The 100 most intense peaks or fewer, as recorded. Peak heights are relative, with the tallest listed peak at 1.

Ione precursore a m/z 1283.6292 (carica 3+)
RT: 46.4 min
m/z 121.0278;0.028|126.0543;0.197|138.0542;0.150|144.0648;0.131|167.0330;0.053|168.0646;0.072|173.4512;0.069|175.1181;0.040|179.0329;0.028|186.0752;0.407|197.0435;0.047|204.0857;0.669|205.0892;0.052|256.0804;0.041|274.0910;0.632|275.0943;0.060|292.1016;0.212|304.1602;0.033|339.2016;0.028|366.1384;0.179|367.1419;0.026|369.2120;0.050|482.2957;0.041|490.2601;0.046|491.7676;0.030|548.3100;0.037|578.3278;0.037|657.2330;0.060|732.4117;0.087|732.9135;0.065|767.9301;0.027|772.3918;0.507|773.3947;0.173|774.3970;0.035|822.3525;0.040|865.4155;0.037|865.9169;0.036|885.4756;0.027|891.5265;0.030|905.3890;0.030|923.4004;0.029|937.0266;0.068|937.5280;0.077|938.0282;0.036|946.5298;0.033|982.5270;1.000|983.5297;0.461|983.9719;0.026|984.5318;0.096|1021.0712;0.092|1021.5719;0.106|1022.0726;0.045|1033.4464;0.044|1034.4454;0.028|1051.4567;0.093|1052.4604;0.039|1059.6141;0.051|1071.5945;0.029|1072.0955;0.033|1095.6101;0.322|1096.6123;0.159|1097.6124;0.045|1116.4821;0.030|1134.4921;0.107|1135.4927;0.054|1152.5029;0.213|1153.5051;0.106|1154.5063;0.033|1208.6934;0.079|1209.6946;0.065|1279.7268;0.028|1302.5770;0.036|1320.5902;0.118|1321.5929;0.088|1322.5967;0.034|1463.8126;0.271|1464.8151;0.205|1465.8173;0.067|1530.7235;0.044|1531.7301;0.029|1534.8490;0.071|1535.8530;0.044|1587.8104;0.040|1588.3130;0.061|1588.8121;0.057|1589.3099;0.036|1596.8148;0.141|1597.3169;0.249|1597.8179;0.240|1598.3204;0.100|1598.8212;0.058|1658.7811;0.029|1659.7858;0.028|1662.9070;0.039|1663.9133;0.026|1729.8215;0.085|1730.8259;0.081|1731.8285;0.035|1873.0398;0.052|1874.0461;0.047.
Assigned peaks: 175.1181 y(1) | 304.1602 y(2) | 490.2601 y(4) | 772.3918 y(7) | 885.4756 y(8) | 982.5270 y(9) | 491.7676 y(9)++ | 1095.6101 y(10) | 548.3100 y(10)++ | 1208.6934 y(11) | 1279.7268 y(12) | 1463.8126 y(14) | 732.4117 y(14)++ | 1534.8490 y(15) | 767.9301 y(15)++ | 1662.9070 y(16) | 1873.0398 y(18) | 937.0266 y(18)++ | 1021.0712 y(20)++ | 1071.5945 y(21)++ | 822.3525 b(7) | 923.4004 b(8) | 1051.4567 b(9) | 1152.5029 b(10) | 1320.5902 b(12) | 1530.7235 b(14) | 1658.7811 b(15) | 1729.8215 b(16) | 905.3890 b(8)-H2O | 1033.4464 b(9)-H2O | 1134.4921 b(10)-H2O | 1302.5770 b(12)-H2O | 138.0542 oxonium HexNAc fragment | 144.0648 oxonium HexNAc fragment | 168.0646 oxonium HexNAc-2H2O | 186.0752 oxonium HexNAc-H2O | 204.0857 oxonium HexNAc | 274.0910 oxonium NeuAc-H2O | 292.1016 oxonium NeuAc | 366.1384 oxonium HexHexNAc | 657.2330 oxonium HexHexNAcNeuAc | 1596.8148 Y0++ | 339.2016 internal-PIQ | 369.2120 internal-PSAI | 482.2957 internal-PSAIL | 578.3278 internal-PAPIQA | 205.0892 oxonium HexNAc isotope | 275.0943 oxonium NeuAc-H2O isotope | 367.1419 oxonium HexHexNAc isotope | 732.9135 y(14)++ isotope | 773.3947 y(7) isotope | 774.3970 y(7) 2nd isotope | 937.5280 y(18)++ isotope | 938.0282 y(18)++ 2nd isotope | 983.5297 y(9) isotope | 984.5318 y(9) 2nd isotope | 1021.5719 y(20)++ isotope | 1022.0726 y(20)++ 2nd isotope | 1034.4454 b(9)-H2O isotope | 1052.4604 b(9) isotope | 1072.0955 y(21)++ isotope | 1096.6123 y(10) isotope | 1097.6124 y(10) 2nd isotope | 1135.4927 b(10)-H2O isotope | 1153.5051 b(10) isotope | 1154.5063 b(10) 2nd isotope | 1209.6946 y(11) isotope | 1321.5929 b(12) isotope | 1322.5967 b(12) 2nd isotope | 1464.8151 y(14) isotope | 1465.8173 y(14) 2nd isotope | 1531.7301 b(14) isotope | 1535.8530 y(15) isotope | 1597.3169 Y0++ isotope | 1597.8179 Y0++ 2nd isotope | 1598.3204 Y0++ 3rd isotope | 1659.7858 b(15) isotope | 1663.9133 y(16) isotope | 1730.8259 b(16) isotope | 1731.8285 b(16) 2nd isotope | 1874.0461 y(18) isotope
ID: IEETTM[+15.9949]TTQTPAPIQAPSAILPLPGQSVER with O-linked sugar of composition HexNAc1Hex1NeuAc1 (+656.228 Da); the site is not settled (90%)
Neutral mass: 3847.866 Da

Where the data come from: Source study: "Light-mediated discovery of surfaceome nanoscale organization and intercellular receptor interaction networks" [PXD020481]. The sample: organism: Homo sapiens; material: purified holo-transferrin coupled to thiorhodamine singlet oxygen generator; biocytin-hydrazide: none; method: nanoLC reversed phase C18, Orbitrap Fusion Lumos, data-dependent acquisition. Peptides were generated by digestion with trypsin. Ions fragmented via HCD.